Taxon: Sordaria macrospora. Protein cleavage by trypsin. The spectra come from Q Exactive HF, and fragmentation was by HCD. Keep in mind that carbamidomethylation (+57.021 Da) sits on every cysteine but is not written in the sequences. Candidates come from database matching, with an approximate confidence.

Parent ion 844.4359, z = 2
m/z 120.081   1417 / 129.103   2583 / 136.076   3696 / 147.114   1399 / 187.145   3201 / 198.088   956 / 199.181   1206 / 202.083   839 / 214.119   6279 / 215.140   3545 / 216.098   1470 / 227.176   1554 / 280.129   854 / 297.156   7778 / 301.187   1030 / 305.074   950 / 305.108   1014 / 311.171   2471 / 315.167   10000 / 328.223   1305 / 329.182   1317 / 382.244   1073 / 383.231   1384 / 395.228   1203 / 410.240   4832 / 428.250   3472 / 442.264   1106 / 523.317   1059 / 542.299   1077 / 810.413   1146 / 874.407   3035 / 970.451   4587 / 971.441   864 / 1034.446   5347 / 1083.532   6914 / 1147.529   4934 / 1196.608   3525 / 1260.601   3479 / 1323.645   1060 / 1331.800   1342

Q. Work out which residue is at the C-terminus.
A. It is lysine (K).

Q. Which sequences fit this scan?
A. VNTLIICGGM(ox)AFTFK (0.99)

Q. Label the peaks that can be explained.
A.
m/z 147.114: y1
m/z 395.228: y3
m/z 542.299: y4
m/z 874.407: y8
m/z 1034.446: y9
m/z 1147.529: y10
m/z 1260.601: y11
m/z 214.119: b2
m/z 315.167: b3
m/z 428.250: b4
m/z 129.103: y1-H2O
m/z 810.413: y8-CH4SO
m/z 970.451: y9-CH4SO
m/z 1083.532: y10-CH4SO
m/z 1196.608: y11-CH4SO
m/z 297.156: b3-H2O
m/z 410.240: b4-H2O
m/z 523.317: b5-H2O
m/z 187.145: int TL-CO
m/z 198.088: int NT-H2O
m/z 199.181: int LI-CO
m/z 215.140: int TL
m/z 216.098: int NT
m/z 227.176: int LI
m/z 311.171: int NTL-H2O
m/z 328.223: int TLI
m/z 329.182: int NTL
m/z 442.264: int NTLI
m/z 120.081: Imm-F

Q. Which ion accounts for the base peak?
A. mz=315.167; ion=b3; description=the first 3 residues (VNT), charge 1+

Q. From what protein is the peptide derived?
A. Phosphoglycerate kinase (SMACR_03048, A0A8S8ZW14), residues 231 to 245.

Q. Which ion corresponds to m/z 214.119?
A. You are looking at b2 at m/z 214.119, which corresponds to the first 2 residues (VN), charge 1+.